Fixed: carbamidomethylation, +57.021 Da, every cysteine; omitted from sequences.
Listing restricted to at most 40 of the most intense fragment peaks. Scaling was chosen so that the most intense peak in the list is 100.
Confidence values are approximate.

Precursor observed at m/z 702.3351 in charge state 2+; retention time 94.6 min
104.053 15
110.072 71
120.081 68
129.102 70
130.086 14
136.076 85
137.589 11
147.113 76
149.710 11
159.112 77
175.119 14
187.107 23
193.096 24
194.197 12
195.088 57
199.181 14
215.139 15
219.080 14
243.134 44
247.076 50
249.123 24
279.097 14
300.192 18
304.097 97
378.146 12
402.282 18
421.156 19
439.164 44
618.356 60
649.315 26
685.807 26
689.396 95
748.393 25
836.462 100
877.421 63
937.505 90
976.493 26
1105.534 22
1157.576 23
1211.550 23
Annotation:
y1 +K: 147.113
y3 +VR: 402.282
y5 +SE: 618.356
y6 +A: 689.396
y7 +F: 836.462
y8 +T: 937.505
b2 +MD: 247.076
b3 +G: 304.097
y1-H2O: 129.102
y1-NH3: 130.086
a2: 219.080
internal TF: 249.123
imm M: 104.053
imm F: 120.081
imm Y: 136.076
Possible sequences:
  MDGYTFASEVRK (almost certain)
Mods: none | Elemental formula: C61H94N16O20S | Matched intensity: 55% | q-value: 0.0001 | Protein match: Sensor histidine kinase CheAY (cheAY, O25153) | Residues: 735-746 | Protein's organism: Helicobacter pylori
Probably co-isolated: SVIEVEVSENTAK, charge 2, m/z 702.87; its peaks: b2 187.107, b3 300.192, y6 649.315, y8 877.421, y9 976.493, y10 1105.534

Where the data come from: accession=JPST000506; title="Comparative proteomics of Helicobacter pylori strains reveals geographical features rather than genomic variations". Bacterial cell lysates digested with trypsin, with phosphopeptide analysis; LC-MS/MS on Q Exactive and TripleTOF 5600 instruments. Recorded for this sample: organism: Helicobacter pylori. Proteins were proteolysed with trypsin.